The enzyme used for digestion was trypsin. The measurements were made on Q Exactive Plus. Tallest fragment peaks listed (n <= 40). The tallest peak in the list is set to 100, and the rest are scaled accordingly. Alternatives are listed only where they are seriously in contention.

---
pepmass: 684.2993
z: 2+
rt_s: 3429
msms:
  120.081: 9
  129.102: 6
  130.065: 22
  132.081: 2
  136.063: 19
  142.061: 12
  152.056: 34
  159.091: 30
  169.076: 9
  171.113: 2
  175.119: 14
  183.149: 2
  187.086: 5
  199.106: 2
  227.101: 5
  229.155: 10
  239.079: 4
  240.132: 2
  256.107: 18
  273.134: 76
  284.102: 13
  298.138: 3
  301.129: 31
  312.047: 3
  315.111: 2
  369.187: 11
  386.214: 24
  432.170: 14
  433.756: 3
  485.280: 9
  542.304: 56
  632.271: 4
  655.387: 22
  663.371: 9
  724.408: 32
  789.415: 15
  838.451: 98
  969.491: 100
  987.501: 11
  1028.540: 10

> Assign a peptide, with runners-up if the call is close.
NWMNS(+79.97)LGVNPR
Confidence in the match: 99%

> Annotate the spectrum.
175.119 y1
386.214 y3
485.280 y4
542.304 y5
655.387 y6
301.129 b2
432.170 b3
369.187 y3-NH3
724.408 y7-H3PO4
838.451 y8-H3PO4
969.491 y9-H3PO4
284.102 b2-NH3
273.134 a2
171.113 int LG
159.091 imm. W

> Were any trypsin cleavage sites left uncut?
None were missed.

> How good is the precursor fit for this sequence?
The theoretical value, m/z 684.2999, yields a relative error of -0.9 ppm.

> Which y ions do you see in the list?
y1, y3, y4, y5 and y6.